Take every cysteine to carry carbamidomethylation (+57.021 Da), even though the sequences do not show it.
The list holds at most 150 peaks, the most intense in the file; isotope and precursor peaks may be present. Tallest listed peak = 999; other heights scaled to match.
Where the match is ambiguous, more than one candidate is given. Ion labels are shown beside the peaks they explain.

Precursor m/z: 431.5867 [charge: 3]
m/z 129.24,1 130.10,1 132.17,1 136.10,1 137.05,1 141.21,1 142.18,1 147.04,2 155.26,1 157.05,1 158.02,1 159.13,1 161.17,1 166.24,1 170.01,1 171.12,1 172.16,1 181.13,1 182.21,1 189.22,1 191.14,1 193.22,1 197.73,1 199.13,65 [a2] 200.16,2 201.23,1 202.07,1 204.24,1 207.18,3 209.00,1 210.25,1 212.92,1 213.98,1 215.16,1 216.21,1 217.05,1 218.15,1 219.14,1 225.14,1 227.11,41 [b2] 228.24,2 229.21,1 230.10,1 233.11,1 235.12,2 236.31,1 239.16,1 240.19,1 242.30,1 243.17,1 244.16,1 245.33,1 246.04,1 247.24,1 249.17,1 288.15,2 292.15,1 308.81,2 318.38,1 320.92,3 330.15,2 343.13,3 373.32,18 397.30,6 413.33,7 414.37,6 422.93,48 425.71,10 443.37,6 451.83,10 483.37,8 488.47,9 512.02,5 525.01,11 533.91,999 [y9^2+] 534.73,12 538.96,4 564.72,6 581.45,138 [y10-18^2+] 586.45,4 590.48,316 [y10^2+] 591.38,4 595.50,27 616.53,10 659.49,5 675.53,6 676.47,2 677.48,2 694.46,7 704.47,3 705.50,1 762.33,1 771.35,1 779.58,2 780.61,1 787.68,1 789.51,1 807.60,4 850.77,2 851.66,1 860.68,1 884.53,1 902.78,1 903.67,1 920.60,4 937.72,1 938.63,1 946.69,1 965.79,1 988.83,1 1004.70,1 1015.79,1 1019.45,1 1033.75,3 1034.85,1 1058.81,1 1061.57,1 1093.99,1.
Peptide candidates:
1) LLTDAYKDLLK 90%
Chemical formula: C60H101N13O18 | Monoisotopic mass: 1291.7388 Da | Matched intensity: 83% | Protein's organism: Staphylococcus aureus | Measured neutral mass: 1291.738 Da | Order not fixed by the main ion series: T3-K11

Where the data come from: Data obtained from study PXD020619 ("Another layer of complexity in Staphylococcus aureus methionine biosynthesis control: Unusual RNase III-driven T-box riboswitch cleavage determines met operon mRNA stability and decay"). The sample comes from Staphylococcus aureus subsp. aureus str. Newman. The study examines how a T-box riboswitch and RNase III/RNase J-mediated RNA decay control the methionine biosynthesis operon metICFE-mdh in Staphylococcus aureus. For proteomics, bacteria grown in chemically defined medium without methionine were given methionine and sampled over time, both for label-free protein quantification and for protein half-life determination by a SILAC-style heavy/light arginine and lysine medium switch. The sample: strain: Newman; material: cells; medium: chemically defined medium without methionine; treatment: methionine addition after methionine deprivation; dose: 10 mM methionine. Digestion of the proteins employed trypsin. Fragment masses are of low resolution, good to about 0.5 m/z.